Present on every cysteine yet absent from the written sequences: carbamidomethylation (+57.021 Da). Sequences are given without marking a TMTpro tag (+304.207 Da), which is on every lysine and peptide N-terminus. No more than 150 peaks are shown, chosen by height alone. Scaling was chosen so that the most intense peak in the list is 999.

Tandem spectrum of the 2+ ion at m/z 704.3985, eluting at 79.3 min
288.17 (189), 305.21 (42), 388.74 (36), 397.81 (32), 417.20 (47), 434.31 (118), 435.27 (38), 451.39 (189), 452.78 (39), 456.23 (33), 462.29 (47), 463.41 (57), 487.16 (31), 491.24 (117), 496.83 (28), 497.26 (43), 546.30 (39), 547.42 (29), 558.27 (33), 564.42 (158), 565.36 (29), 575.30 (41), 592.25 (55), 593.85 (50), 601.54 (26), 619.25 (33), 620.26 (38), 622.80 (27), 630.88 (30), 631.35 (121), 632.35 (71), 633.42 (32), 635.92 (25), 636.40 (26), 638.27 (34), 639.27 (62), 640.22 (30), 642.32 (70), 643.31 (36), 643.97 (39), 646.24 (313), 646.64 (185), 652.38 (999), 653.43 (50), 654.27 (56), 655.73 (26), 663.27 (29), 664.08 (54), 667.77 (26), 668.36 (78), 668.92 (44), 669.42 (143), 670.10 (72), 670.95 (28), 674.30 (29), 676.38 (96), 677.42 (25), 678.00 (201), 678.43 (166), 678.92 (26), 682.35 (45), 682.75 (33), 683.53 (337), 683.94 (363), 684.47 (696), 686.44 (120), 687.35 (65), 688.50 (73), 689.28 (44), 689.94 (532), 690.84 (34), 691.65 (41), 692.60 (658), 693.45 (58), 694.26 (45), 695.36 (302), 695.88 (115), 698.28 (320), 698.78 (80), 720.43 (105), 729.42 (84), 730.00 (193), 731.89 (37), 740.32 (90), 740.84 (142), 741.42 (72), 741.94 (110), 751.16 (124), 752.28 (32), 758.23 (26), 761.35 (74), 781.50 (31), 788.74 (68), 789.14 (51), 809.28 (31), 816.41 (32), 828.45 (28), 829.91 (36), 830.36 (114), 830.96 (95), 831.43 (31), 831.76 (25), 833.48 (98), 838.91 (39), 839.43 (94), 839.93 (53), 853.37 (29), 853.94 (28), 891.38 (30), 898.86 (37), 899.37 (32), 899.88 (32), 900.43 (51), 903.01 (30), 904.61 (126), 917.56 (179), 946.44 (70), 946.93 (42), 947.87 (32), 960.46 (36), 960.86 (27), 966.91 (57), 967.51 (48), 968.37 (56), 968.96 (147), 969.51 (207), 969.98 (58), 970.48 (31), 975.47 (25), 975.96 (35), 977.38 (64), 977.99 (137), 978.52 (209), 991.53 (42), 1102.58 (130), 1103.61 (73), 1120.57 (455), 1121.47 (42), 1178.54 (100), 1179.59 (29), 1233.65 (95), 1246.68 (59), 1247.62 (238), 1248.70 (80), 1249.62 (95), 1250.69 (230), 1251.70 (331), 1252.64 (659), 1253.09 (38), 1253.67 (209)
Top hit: WTQLASEIR (0.99)
Calculated mass: 1406.7843 Da
Intensity explained: 18%
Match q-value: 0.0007
Organism: Streptomyces formicae
Residues whose order the peaks leave open: none
Assigned peaks: 288.17 y2+; 417.20 y3+; 491.24 b1+; 564.42 a2+; 592.25 b2+; 692.60 a3+; 695.36 precursor-H2O++; 720.43 b3+; 833.48 b4+; 904.61 b5+; 917.56 y8+; 991.53 b6+; 1102.58 b7-H2O+; 1120.57 b7+; 1121.47 b7+ isotope; 1233.65 b8+

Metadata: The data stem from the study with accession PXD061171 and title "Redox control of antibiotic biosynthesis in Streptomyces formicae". Taxon: Streptomyces formicae. Sample details: material: whole-cell biomass; medium: SFM agar; time: 5 days growth. The protease here was trypsin. Instrument = Orbitrap Eclipse; fragmentation = CID. Fragment masses are of low resolution, good to about 0.5 m/z.